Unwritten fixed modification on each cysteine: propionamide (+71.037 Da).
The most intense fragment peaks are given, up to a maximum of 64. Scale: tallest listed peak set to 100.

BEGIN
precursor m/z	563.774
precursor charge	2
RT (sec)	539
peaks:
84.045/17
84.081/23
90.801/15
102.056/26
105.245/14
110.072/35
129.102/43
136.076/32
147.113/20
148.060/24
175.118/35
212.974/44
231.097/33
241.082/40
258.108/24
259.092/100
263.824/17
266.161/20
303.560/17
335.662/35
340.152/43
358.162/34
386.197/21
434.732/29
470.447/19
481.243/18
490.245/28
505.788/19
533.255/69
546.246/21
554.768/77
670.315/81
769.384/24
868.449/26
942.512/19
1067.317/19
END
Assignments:
84.045  imm. E-H2O
84.081  imm. K-NH3
102.056  a1
110.072  imm. H
148.060  y1
231.097  a2
241.082  b2-H2O
258.108  y2-H2O
259.092  b2
266.161  int. HK
335.662  y5++
340.152  b3-H2O
358.162  b3
434.732  y7++
481.243  b8-H2O++
490.245  b8++
533.255  y4
554.768  precursor-H2O++
670.315  y5
769.384  y6
868.449  y7
Assignment: EEVVHKEQE - 0.99
Modifications: none
Formula: C47H75N13O19
Explained intensity: 69%
Observed mass: 1125.533 Da
Residues whose order the peaks leave open: K6-Q8

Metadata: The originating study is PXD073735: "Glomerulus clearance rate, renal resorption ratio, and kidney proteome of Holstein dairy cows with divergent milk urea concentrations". The origin of the sample is Bos taurus. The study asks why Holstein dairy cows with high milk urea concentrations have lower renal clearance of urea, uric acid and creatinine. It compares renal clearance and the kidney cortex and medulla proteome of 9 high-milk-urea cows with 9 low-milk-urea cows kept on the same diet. Conditions of this sample: strain: German Holstein; material: kidney cortex and medulla; medium: total mixed ration, 15% crude protein. Protease for the digest: trypsin. Measured on Q Exactive HF.